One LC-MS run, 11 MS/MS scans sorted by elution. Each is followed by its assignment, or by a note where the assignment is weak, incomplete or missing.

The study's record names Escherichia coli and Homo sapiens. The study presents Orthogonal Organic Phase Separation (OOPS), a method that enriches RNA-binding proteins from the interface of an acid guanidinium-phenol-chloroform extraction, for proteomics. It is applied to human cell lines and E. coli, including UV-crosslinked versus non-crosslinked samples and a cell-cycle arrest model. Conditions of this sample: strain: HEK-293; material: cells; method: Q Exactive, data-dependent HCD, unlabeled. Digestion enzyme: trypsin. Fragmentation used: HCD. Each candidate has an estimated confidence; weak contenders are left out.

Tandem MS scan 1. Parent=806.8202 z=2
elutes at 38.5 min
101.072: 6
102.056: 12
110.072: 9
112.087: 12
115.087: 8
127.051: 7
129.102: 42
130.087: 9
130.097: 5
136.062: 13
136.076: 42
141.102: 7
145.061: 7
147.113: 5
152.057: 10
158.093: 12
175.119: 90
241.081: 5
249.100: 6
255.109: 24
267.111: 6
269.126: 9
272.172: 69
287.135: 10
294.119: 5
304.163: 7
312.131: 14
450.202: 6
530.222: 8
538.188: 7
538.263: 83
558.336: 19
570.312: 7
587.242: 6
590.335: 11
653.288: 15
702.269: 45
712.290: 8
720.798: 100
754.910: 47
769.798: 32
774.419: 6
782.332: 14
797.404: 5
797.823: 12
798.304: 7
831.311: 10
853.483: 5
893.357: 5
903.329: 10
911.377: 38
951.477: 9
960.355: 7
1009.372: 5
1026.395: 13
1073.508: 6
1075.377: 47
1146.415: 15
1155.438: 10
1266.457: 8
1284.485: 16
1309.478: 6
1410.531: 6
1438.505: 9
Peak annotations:
175.119: y1 +R
304.163: y2 +E
538.263: y4 +AY
653.288: y5 +D
782.332: y6 +E
911.377: y7 +E
1026.395: y8 +D
1155.438: y9 +E
1284.485: y10 +E
720.798: y11^2 +R
587.242: b4
702.269: b5 +D
831.311: b6 +E
960.355: b7 +E
1075.377: b8 +D
538.188: b8^2
1146.415: b9 +A
1309.478: b10 +Y
1438.505: b11 +E
158.093: y1-NH3
287.135: y2-NH3
450.202: y3-NH3
893.357: y7-H2O
1009.372: y8-NH3
712.290: y11-NH3^2
312.131: b2-NH3
145.061: a1
1410.531: a11
797.823: precursor-H2O^2
798.304: precursor-NH3^2
530.222: int(REED)
102.056: imm. E
112.087: imm. R-NH3
136.076: imm. Y
First choice: [+57.0215]-DREEDEEDAYER - leaning; or D[+57.0215]REEDEEDAYER - doubtful
Neutral mass: 1611.626 Da

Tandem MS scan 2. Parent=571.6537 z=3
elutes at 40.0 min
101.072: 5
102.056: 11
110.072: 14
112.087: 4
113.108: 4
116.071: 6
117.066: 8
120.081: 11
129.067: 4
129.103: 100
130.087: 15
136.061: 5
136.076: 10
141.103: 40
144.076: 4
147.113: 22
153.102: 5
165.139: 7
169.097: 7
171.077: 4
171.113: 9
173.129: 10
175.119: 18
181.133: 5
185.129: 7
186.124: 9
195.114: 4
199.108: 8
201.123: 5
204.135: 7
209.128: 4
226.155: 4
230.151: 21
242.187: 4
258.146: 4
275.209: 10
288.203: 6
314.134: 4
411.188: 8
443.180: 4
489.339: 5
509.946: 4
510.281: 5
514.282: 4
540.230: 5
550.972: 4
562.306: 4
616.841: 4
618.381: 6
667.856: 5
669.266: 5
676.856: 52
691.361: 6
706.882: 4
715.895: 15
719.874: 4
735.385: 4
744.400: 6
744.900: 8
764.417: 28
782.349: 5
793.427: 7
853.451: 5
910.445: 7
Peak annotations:
147.113: y1 +K
275.209: y2 +K
489.339: y4 +TI
618.381: y5 +E
616.841: y10^2
715.895: y12^2 +PT
764.417: y13^2 +P
509.946: y13^3
186.124: b1 +[+57.0215]-K
719.874: b12^2
129.103: y1-H2O
130.087: y1-NH3
706.882: y12-H2O^2
102.056: imm. E
510.281: y13^3 13C
First choice: [+57.0215]-KPPTDEELKETIKK - tentative; or K[+57.0215]PPTDEELKETIKK - doubtful
Neutral mass: 1711.939 Da

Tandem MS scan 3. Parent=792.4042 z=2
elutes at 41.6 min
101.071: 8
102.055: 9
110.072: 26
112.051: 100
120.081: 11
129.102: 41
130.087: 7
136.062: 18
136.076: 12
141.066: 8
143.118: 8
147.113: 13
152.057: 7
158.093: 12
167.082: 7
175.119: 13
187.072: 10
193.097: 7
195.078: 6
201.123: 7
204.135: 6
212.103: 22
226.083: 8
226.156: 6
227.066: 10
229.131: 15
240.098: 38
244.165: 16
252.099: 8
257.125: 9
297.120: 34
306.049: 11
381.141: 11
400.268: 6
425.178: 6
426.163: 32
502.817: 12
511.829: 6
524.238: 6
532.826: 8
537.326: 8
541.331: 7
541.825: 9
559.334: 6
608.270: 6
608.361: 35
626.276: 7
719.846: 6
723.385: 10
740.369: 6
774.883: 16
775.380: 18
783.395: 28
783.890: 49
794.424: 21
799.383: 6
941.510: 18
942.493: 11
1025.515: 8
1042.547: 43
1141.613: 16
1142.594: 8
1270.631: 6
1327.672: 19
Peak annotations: none made
First choice: no reliable match
Neutral mass: 1582.794 Da

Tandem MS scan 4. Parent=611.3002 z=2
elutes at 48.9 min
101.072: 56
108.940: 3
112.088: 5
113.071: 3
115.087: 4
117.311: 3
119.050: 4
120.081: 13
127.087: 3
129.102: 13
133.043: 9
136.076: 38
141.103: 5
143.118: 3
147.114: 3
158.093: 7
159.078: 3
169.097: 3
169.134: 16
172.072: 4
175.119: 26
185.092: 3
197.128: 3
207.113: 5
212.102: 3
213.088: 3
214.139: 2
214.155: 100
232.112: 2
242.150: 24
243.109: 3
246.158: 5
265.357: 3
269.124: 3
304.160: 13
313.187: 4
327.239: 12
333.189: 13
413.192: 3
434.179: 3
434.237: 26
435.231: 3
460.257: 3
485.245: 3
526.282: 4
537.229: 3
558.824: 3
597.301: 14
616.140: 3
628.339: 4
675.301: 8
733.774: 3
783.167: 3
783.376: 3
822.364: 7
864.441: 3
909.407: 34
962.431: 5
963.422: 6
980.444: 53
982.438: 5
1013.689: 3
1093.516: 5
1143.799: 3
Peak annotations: none made
First choice: unidentified
Neutral mass: 1220.586 Da

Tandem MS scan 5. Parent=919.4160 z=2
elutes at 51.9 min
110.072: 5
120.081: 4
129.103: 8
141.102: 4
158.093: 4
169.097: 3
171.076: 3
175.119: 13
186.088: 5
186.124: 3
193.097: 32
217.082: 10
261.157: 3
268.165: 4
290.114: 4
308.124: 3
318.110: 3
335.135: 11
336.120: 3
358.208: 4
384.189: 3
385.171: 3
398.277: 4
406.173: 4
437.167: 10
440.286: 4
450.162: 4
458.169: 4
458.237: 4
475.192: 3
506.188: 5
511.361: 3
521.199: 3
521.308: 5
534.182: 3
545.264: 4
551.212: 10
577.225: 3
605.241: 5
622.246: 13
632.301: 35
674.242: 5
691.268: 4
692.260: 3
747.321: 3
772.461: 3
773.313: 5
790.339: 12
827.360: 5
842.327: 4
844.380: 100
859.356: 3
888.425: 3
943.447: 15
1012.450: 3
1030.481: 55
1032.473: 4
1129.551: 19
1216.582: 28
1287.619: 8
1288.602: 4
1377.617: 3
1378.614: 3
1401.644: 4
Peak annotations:
175.119: y1 +R
458.237: y4 +GPE
545.264: y5 +S
632.301: y6 +S
747.321: y7 +D
844.380: y8 +P
943.447: y9 +V
1030.481: y10 +S
1129.551: y11 +V
1216.582: y12 +S
1287.619: y13 +A
437.167: b3 +[+57.0215]-TDY
551.212: b4 +N
622.246: b5 +A
158.093: y1-NH3
384.189: y3-NH3
827.360: y8-NH3
534.182: b4-NH3
691.268: b6-H2O
692.260: b6-NH3
790.339: b7-H2O
186.088: int(NA)
First choice: [+57.0215]-TDYNASVSVPDSSGPER - leaning; or TD[+57.0215]YNASVSVPDSSGPER - doubtful
Neutral mass: 1836.817 Da

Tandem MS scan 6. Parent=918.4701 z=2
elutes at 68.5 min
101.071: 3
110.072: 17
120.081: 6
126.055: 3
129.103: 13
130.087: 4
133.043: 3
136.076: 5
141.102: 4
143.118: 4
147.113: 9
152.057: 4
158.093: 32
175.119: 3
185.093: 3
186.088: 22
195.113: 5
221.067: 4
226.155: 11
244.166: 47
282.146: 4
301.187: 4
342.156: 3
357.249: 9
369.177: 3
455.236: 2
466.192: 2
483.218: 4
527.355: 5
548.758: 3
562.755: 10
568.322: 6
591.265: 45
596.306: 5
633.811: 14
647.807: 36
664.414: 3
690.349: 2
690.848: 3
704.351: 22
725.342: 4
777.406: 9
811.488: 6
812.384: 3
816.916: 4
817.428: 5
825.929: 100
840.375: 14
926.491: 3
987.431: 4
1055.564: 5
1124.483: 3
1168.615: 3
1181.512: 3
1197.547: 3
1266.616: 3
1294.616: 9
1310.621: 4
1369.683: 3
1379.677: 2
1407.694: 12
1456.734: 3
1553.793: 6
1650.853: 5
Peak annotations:
147.113: y1 +K
244.166: y2 +P
357.249: y3 +L
527.355: y5 +GL
664.414: y6 +H
811.488: y7 +F
1055.564: y9 +ED
1456.734: y13
1553.793: y14 +P
777.406: y14^2
1650.853: y15 +P
825.929: y15^2
186.088: b2 +[+57.0215]-GA
129.103: y1-H2O
130.087: y1-NH3
226.155: y2-H2O
816.916: y15-H2O^2
158.093: a2
185.093: int(PS)
195.113: int(PP)
282.146: int(PPS)
342.156: int(FHG)
369.177: int(PPSS)
483.218: int(PPSSN)
596.306: int(PPSSNI)
110.072: imm. H
120.081: imm. F
First choice: [+57.0215]-GAPPSSNIEDFHGLLPK - leaning
Neutral mass: 1834.926 Da

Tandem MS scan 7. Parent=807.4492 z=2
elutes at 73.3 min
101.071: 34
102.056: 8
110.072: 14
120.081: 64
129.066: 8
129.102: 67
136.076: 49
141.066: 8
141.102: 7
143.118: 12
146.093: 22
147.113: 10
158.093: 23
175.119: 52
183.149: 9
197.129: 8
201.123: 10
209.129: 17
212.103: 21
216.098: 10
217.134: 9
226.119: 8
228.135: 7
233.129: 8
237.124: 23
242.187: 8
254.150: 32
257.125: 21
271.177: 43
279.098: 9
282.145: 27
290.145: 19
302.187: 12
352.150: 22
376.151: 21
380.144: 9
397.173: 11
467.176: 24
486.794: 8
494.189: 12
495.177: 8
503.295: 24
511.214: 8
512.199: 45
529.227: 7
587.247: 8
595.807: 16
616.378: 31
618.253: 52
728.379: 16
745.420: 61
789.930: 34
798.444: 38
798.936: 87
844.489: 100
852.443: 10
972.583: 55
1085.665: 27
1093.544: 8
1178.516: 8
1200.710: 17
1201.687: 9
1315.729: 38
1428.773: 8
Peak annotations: none made
First choice: unknown
Neutral mass: 1612.884 Da

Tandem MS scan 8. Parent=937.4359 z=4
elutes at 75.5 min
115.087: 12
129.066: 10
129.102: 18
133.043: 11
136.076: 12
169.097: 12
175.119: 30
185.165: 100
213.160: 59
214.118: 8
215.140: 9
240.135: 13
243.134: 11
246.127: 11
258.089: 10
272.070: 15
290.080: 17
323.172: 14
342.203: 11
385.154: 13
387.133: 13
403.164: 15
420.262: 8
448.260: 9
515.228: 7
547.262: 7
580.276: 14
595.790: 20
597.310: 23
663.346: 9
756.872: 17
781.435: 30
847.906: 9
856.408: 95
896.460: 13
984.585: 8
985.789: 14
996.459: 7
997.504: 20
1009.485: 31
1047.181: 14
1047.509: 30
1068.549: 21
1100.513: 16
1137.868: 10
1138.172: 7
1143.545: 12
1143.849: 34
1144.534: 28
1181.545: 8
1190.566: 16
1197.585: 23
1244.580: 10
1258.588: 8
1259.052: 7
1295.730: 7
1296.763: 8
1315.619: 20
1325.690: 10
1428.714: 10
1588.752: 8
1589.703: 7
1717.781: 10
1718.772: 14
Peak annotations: none made
First choice: unassigned
Neutral mass: 3745.714 Da

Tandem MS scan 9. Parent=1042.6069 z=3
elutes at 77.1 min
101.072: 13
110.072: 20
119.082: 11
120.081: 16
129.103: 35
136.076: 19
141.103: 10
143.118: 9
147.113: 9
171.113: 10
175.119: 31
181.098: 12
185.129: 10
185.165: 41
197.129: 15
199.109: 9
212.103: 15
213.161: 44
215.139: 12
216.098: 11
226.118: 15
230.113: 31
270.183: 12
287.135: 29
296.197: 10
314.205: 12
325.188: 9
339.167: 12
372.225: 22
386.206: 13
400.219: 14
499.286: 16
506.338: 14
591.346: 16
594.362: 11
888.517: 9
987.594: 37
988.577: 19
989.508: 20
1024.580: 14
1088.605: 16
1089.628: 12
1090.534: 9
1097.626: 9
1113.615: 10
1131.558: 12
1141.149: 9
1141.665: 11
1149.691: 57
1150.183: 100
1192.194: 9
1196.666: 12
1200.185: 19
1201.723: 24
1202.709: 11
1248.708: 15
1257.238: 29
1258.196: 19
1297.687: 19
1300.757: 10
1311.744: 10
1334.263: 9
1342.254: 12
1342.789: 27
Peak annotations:
147.113: y1 +K
591.346: y5
987.594: y9
1201.723: y11 +LT
1149.691: y21^2
1200.185: y22^2 +T
1257.238: y23^2 +N
1342.254: y25^2 +GI
213.161: b2 +VL
314.205: b3 +T
499.286: b5 +QG
129.103: y1-H2O
372.225: y3-NH3
888.517: y16-NH3^2
1141.149: y21-NH3^2
1248.708: y23-NH3^2
296.197: b3-H2O
594.362: b6-H2O
185.165: a2
287.135: int(TQG)
386.206: int(GINT)
400.219: int(LTQG)
506.338: int(PPVLV)
101.072: imm. Q
110.072: imm. H
1150.183: y21^2 13C
First choice: VLTQGINTPPVLVHNQLVLTPSIVTTNKK at M+1 - tentative; or VLTQGINTPPVLVHN[+0.9840]QLVLTPSIVTTNKK - doubtful; or VLTQGIN[+0.9840]TPPVLVHNQLVLTPSIVTTNKK - doubtful
Neutral mass: 3124.799 Da (M+1 peak)

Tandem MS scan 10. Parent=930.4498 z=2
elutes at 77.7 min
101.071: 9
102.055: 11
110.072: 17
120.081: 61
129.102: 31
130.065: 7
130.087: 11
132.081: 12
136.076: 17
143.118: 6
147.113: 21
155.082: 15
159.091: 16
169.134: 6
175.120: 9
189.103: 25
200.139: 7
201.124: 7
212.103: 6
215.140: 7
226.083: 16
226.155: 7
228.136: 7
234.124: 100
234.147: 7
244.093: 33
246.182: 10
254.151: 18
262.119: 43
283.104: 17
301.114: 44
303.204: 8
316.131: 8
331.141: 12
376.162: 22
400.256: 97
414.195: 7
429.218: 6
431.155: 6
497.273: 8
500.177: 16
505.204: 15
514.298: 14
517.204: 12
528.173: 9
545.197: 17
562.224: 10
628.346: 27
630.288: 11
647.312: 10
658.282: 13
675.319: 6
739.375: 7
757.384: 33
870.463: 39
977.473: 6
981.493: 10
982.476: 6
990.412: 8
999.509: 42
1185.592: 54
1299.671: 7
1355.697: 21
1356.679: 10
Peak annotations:
147.113: y1 +K
246.182: y2 +V
303.204: y3 +G
400.256: y4 +P
514.298: y5 +N
628.346: y6 +N
757.384: y7 +E
870.463: y8 +I
999.509: y9 +E
1185.592: y10 +W
1355.697: y12 +GL
262.119: b2 +[+57.0215]-GF
376.162: b3 +N
505.204: b4 +E
562.224: b5 +G
675.319: b6 +L
129.102: y1-H2O
130.087: y1-NH3
497.273: y5-NH3
739.375: y7-H2O
981.493: y9-H2O
982.476: y9-NH3
545.197: b5-NH3
658.282: b6-NH3
234.124: a2
647.312: a6
155.082: int(PG)
212.103: int(NP)
226.083: int(NE-H2O)
244.093: int(NE)
254.151: int(PGV)
283.104: int(NEG-H2O)
301.114: int(NEG)
316.131: int(WE)
414.195: int(NEGL)
102.055: imm. E
120.081: imm. F
159.091: imm. W
First choice: [+57.0215]-GFNEGLWEIENNPGVK - leaning
Neutral mass: 1858.885 Da

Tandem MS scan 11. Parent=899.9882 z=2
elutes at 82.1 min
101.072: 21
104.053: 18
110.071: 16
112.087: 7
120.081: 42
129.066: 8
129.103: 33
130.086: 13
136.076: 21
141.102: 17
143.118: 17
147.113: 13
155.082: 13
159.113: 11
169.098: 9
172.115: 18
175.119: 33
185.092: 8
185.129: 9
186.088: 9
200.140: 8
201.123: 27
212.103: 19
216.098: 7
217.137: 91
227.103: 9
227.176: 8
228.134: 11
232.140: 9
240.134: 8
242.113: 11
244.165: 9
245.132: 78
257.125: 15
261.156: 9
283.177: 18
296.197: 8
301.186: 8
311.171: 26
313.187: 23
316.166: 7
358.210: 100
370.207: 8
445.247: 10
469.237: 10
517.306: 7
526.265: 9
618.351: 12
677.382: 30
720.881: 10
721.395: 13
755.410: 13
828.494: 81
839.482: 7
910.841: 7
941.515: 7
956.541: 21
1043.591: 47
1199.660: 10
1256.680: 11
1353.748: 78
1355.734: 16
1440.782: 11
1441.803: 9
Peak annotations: none made
First choice: unknown
Neutral mass: 1797.962 Da